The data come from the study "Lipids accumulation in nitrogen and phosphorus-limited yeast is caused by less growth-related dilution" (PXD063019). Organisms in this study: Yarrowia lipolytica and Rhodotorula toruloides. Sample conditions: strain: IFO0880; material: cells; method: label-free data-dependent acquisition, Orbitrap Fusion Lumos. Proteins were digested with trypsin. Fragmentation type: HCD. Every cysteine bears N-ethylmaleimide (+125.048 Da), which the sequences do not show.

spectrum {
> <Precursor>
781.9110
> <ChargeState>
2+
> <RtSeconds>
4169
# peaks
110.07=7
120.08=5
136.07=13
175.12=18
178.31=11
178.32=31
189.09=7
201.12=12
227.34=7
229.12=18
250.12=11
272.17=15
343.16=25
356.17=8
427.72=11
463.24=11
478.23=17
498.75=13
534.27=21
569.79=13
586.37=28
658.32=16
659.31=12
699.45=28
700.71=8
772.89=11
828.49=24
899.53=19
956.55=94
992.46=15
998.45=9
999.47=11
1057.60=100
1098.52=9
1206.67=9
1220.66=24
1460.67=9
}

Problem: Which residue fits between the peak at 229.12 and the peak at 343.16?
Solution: The gap amounts to 114.04; the matching residue is asparagine (N) at residue mass 114.04.

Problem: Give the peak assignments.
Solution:
mz,ion
136.07,imm Y
175.12,y1
201.12,a2
229.12,b2
343.16,b3
586.37,y5
699.45,y6
828.49,y7
899.53,y8
956.55,y9
1057.60,y10
1220.66,y11

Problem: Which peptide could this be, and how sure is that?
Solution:
* IDNYTGAELGQLIR, probability 0.99

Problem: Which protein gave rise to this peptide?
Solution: glycine--tRNA ligase (AAT19DRAFT_15504, A0A2T0A7F7, Rhodotorula toruloides), residues 244 to 257 (other genes whose proteins hold it: 2).

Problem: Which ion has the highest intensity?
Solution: That peak, m/z 1057.60, is y10: the last 10 residues (TGAELGQLIR), charge 1+.

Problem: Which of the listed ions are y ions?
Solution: y1, y5, y6, y7, y8, y9, y10 and y11.

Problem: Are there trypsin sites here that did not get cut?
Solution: No, none.